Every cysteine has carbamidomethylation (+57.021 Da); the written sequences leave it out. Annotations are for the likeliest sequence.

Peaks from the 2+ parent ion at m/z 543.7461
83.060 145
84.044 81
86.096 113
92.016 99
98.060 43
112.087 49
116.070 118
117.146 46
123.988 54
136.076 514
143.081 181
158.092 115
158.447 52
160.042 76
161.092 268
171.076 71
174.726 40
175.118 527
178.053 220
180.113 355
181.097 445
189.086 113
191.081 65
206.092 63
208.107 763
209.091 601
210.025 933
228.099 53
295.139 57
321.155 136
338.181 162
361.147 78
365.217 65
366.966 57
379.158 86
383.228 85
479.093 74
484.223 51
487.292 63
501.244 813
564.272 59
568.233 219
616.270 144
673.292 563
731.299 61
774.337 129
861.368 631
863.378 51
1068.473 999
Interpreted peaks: [(84.044, "immonium Q-NH3"), (112.087, "immonium R-NH3"), (136.076, "immonium Y"), (158.092, "y1-NH3+"), (161.092, "ST-CO internal"), (171.076, "ST-H2O internal"), (175.118, "y1+"), (189.086, "ST internal"), (208.107, "b2-H2O+"), (209.091, "b2-NH3+"), (295.139, "b3-H2O+"), (321.155, "y2-NH3+"), (338.181, "y2+"), (379.158, "y6-NH3++"), (501.244, "y3+"), (568.233, "b6-H2O+"), (616.270, "y4+"), (673.292, "y5+"), (731.299, "b7-H2O+"), (774.337, "y6+"), (861.368, "y7+")]
Peptide: QPSTGDYYR
Posterior probability: 99%
Lower-ranked matches: n/a
Modifications: none
Calculated monoisotopic mass: 1085.4778 Da
Matched intensity: 57%
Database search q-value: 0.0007
Observed mass: 1085.478 Da
Stretches of unproven order: Q1-P2

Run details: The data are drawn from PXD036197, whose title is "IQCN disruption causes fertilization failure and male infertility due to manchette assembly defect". Sample species: Mus musculus. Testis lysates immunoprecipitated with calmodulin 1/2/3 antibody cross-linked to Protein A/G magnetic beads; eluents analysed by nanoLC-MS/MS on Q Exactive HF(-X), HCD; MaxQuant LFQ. The sample: strain: C57BL/6J; material: testis; time: 8 weeks of age; extract: calmodulin immunoprecipitation eluate. Digestion was done with trypsin. Spectrometer: Q Exactive HF. The peak lists were processed by MaxQuant, which moves fragments of known charge to their 1+ m/z.